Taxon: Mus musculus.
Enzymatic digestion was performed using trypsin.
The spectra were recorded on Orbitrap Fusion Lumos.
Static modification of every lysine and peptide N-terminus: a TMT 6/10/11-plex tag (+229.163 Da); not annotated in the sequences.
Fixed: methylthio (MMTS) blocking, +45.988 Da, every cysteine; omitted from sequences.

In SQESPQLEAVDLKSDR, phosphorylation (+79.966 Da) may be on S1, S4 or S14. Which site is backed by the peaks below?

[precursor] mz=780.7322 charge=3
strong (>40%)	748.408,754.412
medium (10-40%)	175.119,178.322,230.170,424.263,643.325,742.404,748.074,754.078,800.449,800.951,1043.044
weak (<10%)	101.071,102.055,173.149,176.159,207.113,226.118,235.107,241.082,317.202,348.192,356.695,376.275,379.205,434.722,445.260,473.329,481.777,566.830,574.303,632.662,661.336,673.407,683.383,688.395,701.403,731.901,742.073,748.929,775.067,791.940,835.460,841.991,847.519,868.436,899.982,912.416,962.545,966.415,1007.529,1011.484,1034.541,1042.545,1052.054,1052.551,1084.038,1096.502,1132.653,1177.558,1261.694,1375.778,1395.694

ion(s): b1 at 317.202, b2 at 445.260 and b3 at 574.303 | fits: S4 | does not fit: S1. For y5^2 at 424.263, y8^2 at 566.830 and y12^2 at 800.449, S4 gives a match and placement on S14 gives none. The answer is S4, corresponding to SQES[Phospho]PQLEAVDLKSDR.

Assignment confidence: secure
Annotation: 101.071 is Imm-Q | 102.055 is Imm-E | 175.119 is y1 | 230.170 is whole tag | 317.202 is b1 | 424.263 is y5^2 | 445.260 is b2 | 481.777 is y6^2 | 566.830 is y8^2 | 574.303 is b3 | 643.325 is b4-H3PO4 | 673.407 is int(DLKS) | 748.074 is precursor-H3PO4^3 | 791.940 is y12-NH3^2 | 800.449 is y12^2 | 800.951 is y12^2 13C | 847.519 is y5 | 868.436 is b6-H3PO4 | 962.545 is y6 | 966.415 is b6 | 1132.653 is y8 | 1261.694 is y9 | 1395.694 is b11-H3PO4